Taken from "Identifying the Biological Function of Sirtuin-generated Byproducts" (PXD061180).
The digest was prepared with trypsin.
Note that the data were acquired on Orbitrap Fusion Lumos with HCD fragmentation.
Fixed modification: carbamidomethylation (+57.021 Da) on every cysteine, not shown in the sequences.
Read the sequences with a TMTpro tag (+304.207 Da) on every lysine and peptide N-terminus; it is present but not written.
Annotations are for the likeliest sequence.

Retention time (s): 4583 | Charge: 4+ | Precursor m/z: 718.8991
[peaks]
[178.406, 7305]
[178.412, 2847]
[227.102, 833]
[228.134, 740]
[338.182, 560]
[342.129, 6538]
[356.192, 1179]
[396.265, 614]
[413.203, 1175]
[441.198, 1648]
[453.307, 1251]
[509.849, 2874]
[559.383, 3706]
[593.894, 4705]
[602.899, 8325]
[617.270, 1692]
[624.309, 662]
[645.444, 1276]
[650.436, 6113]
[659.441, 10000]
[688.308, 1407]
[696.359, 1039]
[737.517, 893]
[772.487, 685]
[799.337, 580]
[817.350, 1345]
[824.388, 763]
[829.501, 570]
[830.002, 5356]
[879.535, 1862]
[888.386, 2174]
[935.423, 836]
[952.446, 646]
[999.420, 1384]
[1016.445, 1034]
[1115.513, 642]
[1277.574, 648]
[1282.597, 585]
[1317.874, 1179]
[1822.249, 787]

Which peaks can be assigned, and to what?
internal-PE: 227.10
internal-VQ: 228.13
y3-H2O: 338.18
internal-PED: 342.13
y3: 356.19
internal-PEDV: 441.20
b3 2+: 453.31
b4 2+: 509.85
b5 2+: 559.38
b6-H2O 2+: 593.89
b6 2+: 602.90
y6: 617.27
y7-CH4SO: 624.31
b7-H2O 2+: 650.44
b7 2+: 659.44
y7: 688.31
b1: 737.52
b9 2+: 772.49
y8-H2O: 799.34
y8: 817.35
y9-CH4SO: 824.39
b10 2+: 830.00
b11 2+: 879.54
y9: 888.39
y10-CH4SO: 952.45
y10-NH3: 999.42
y10: 1016.45
y11: 1115.51
b7: 1317.87

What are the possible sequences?
  KPALVSIPEDVVQAEAGGM[Oxidation]HTV 99%

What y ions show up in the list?
y3, y6, y7, y8, y9, y10 and y11.